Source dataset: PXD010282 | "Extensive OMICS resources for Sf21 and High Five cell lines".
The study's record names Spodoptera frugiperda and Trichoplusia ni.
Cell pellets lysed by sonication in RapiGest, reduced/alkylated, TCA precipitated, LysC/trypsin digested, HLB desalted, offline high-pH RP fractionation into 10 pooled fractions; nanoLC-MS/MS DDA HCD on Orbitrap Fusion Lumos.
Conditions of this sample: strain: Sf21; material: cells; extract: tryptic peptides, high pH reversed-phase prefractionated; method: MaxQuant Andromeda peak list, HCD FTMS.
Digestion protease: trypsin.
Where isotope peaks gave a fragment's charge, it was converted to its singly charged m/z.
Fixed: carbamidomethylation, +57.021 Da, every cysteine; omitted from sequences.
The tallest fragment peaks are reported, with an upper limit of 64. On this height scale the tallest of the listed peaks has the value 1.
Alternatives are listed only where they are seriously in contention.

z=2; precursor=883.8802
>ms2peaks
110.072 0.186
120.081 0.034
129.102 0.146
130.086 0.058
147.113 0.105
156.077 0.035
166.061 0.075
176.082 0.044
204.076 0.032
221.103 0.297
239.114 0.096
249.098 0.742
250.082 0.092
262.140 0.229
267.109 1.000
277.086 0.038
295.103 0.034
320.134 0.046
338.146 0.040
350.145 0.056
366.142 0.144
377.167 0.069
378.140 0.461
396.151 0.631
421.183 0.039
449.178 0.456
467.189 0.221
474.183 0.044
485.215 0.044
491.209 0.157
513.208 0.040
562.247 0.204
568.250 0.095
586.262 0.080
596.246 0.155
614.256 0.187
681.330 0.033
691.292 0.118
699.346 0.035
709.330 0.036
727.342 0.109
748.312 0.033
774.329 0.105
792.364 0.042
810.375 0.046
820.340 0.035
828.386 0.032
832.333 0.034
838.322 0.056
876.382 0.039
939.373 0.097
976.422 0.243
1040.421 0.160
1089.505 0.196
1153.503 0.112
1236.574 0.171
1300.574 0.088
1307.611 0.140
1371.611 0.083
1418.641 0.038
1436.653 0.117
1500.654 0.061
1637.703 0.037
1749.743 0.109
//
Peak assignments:
267.109,b2
249.098,b2-18
396.151,b3
378.140,b3-18
449.178,b4-18
976.422,y9-64
262.140,y2
467.189,b4
562.247,y5
1089.505,y10-64
614.256,b5
110.072,immonium H
1236.574,y11-64
1040.421,y9
491.209,y4
596.246,b5-18
129.102,y1-18
1307.611,y12-64
691.292,y6
1436.653,y13-64
1153.503,y10
727.342,b6
147.113,y1
774.329,y7-64
939.373,y8
239.114,a2
568.250,y10-18^2
1300.574,y11
1371.611,y12
586.262,a5
377.167,y3
1500.654,y13
130.086,y1-17
838.322,y7
320.134,internal-HEA-18
810.375,b7-18
485.215,internal-HEAF
474.183,y4-17
338.146,internal-HEA
277.086,internal-M(+15.99)E
1637.703,y14
709.330,b6-18
699.346,a6
120.081,immonium F
828.386,b7
Best candidate: EHEAFLTTM(+15.99)EANDDK
Certainty: confident
Molecular formula: C73H111N19O30S; Calculated monoisotopic mass: 1765.7465 Da; Error: -0.4 ppm; Order taken from the database: none